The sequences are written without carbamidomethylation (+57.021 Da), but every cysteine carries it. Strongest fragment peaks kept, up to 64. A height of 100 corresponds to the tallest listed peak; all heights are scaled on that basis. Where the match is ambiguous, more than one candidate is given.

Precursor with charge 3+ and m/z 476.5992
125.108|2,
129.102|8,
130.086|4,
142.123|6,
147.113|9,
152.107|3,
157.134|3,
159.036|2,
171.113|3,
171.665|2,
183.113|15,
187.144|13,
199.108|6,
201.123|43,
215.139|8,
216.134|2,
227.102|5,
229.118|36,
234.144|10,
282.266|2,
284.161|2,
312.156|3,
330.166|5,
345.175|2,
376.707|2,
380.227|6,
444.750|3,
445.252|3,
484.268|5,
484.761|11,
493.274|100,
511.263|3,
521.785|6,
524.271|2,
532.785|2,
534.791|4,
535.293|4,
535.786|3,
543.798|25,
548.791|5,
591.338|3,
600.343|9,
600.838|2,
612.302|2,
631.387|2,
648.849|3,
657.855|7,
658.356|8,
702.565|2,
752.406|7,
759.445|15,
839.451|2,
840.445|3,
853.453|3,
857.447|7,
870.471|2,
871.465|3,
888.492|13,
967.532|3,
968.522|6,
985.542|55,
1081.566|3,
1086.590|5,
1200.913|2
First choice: LDLTPEQRLQSK
Estimated probability: 0.99
Formula: C61H106N18O21
Theoretical neutral mass: 1426.7780 Da
Mass error: -1.6 ppm
Backbone bonds with an ion: 9 of 11
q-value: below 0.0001
Neutral mass: 1426.776 Da
Fragment annotation: y1-H2O+ = 129.102; y1-NH3+ = 130.086; y1+ = 147.113; int TP-CO = 171.113; int LT-CO = 187.144; int TP = 199.108; a2+ = 201.123; int LT = 215.139; y2-H2O+ = 216.134; int PE = 227.102; b2+ = 229.118; y2+ = 234.144; int DLT-H2O = 312.156; int DLT = 330.166; y3-NH3+ = 345.175; y6++ = 380.227; y7++ = 444.750; y8-H2O++ = 484.268; y8-NH3++ = 484.761; y8++ = 493.274; int PEQR = 511.263; y9-H2O++ = 534.791; y9-H2O++ isotope = 535.293; y9++ = 543.798; y10-H2O++ = 591.338; y10++ = 600.343; y5+ = 631.387; y11-H2O++ = 648.849; y11++ = 657.855; y11++ isotope = 658.356; int PEQRLQ = 752.406; y6+ = 759.445; y7-H2O+ = 870.471; y7-NH3+ = 871.465; y7+ = 888.492; y8-H2O+ = 967.532; y8-NH3+ = 968.522; y8+ = 985.542; y9+ = 1086.590

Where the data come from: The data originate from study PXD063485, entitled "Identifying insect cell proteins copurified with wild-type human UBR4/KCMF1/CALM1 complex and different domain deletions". The sample derives from Trichoplusia ni. The peptides result from digestion with trypsin. Setup: Orbitrap Exploris 480, HCD.